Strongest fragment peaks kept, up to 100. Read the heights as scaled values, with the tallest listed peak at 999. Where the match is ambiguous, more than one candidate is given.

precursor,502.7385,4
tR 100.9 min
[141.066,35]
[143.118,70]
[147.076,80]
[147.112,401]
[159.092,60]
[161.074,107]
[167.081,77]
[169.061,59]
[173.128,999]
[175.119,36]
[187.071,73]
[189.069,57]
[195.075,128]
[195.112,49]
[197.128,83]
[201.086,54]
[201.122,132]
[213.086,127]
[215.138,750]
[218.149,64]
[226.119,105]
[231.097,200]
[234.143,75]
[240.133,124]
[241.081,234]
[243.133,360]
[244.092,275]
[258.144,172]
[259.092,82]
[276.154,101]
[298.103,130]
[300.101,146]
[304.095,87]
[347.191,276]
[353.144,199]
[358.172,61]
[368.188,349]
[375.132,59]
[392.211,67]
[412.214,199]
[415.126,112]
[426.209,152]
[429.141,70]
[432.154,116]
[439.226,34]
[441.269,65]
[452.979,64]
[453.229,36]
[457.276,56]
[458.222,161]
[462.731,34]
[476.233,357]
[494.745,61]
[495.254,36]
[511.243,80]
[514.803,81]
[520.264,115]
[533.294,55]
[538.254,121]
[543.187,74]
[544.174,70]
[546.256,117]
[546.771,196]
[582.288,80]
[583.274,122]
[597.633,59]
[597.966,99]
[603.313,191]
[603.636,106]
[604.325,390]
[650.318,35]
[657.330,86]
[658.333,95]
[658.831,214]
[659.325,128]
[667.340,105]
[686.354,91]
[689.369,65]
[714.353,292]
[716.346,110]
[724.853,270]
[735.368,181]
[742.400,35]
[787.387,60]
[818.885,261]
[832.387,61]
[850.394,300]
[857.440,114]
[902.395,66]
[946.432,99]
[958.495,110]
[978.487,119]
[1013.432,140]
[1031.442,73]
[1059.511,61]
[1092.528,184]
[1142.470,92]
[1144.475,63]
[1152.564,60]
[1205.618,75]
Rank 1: IEEGMDQINKDMKEAEK [99%]
PTMs: none | Calculated monoisotopic mass: 2006.9289 Da | Precursor mass error: -2.0 ppm | Share of listed intensity explained: 54% | Bonds covered: 14 of 16 | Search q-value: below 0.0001 | Order not shown by the fragments: I1-E2, G4-M5
Matched peaks: 147.11 y1, 161.07 GM-CO internal, 169.06 EG-H2O internal, 187.07 EG internal, 189.07 GM internal, 201.09 EA internal, 215.14 a2, 231.10 EE-CO internal, 241.08 EE-H2O internal, 243.13 b2, 244.09 DQ internal, 258.14 y2-H2O, 259.09 EE internal, 276.15 y2, 304.10 GMD internal, 347.19 y3, 358.17 NKD internal, 368.19 y6^2, 375.13 MDQ internal, 432.15 GMDQ internal, 458.22 y4-H2O, 476.23 y4, 538.25 y9-NH3^2, 546.26 y14^3, 546.77 y9^2, 603.31 y10^2, 604.33 y5, 658.33 y11-H2O^2, 658.83 y11-NH3^2, 667.34 y11^2, 716.35 y12-NH3^2, 724.85 y12^2, 735.37 y6, 818.89 y14^2, 832.39 y7-H2O, 850.39 y7, 978.49 y8, 1092.53 y9, 1205.62 y10

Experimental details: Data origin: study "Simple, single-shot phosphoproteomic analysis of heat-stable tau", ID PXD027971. Species listed for the study: Macaca mulatta and Rattus norvegicus. Conditions of this sample: material: dorsolateral prefrontal cortex; time: 28.6 years of age; age group: aged; extract: heat-stable fraction, total lysate (unenriched). Protease: trypsin. MS/MS acquired on Q Exactive.